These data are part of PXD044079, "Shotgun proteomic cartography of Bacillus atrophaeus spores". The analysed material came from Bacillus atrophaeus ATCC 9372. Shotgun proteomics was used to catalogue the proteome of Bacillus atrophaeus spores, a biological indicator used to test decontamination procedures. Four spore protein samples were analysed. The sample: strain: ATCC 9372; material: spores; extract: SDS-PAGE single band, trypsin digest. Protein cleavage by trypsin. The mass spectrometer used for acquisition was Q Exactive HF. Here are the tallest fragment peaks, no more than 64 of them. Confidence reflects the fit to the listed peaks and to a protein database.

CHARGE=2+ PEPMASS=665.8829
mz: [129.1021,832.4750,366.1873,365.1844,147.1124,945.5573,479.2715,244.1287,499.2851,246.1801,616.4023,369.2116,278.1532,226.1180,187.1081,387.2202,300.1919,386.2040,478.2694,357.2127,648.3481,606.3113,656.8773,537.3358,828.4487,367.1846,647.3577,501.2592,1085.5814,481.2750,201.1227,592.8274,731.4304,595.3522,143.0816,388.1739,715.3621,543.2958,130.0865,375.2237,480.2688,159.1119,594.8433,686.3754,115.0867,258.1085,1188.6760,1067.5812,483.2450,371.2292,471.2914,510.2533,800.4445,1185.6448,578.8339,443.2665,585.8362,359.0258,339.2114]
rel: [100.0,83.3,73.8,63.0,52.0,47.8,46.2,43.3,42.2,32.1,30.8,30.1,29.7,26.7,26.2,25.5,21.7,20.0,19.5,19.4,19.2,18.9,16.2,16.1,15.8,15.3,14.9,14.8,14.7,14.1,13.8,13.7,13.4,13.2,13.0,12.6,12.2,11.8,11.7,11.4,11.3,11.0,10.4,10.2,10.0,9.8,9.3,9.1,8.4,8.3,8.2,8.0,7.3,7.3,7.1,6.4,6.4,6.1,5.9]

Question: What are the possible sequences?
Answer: AADKITDLKEVK (99%)

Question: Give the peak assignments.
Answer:
y1-H2O 129.1021
y7 832.4750
y1 147.1124
y8 945.5573
int(DK) 244.1287
b5 499.2851
y2 246.1801
y5 616.4023
b4 386.2040
y3-H2O 357.2127
parent-H2O 2+ 656.8773
y9 2+ 537.3358
b8 828.4487
b10 1085.5814
b5-H2O 481.2750
b11 2+ 592.8274
y6 731.4304
b2 143.0816
b7 715.3621
b10 2+ 543.2958
y1-NH3 130.0865
y3 375.2237
y10 2+ 594.8433
a2 115.0867
b3 258.1085
y10 1188.6760
b10-H2O 1067.5812
int(LKE) 371.2292
a5 471.2914
y10-H2O 2+ 585.8362

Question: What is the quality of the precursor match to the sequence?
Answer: Error in ppm: +0.7 (calculated m/z 665.8825).

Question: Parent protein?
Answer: Lipoprotein (BATR1942_02175, A0ABN3Z653), residues 92 to 103.